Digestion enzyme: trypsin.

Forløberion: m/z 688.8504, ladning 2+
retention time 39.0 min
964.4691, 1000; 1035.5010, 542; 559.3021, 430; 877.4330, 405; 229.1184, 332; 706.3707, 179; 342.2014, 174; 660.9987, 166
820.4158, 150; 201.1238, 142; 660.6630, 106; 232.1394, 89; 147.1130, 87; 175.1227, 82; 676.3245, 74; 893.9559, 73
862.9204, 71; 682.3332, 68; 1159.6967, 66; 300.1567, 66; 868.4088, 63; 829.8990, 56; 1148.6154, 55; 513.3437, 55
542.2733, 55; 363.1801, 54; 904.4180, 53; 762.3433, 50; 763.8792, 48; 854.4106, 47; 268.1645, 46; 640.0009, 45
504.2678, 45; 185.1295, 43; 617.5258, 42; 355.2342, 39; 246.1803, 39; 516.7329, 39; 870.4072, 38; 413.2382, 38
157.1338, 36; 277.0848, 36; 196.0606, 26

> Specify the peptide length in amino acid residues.
13 residues in total.

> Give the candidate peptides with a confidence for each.
LDLASGNFPVMGR
Match probability: 99%

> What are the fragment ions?
- 157.1338: LA-CO internal
- 185.1295: LA internal
- 201.1238: a2
- 229.1184: b2
- 232.1394: y2
- 300.1567: DLA internal
- 342.2014: b3
- 363.1801: y3
- 413.2382: b4
- 542.2733: y5-NH3
- 559.3021: y5
- 706.3707: y6
- 820.4158: y7
- 877.4330: y8
- 964.4691: y9
- 1035.5010: y10

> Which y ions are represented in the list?
y2, y3, y5, y6, y7, y8, y9 and y10.

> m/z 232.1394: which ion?
The annotation at m/z 232.1394 is y2, which stands for the last 2 residues (GR), charge 1+.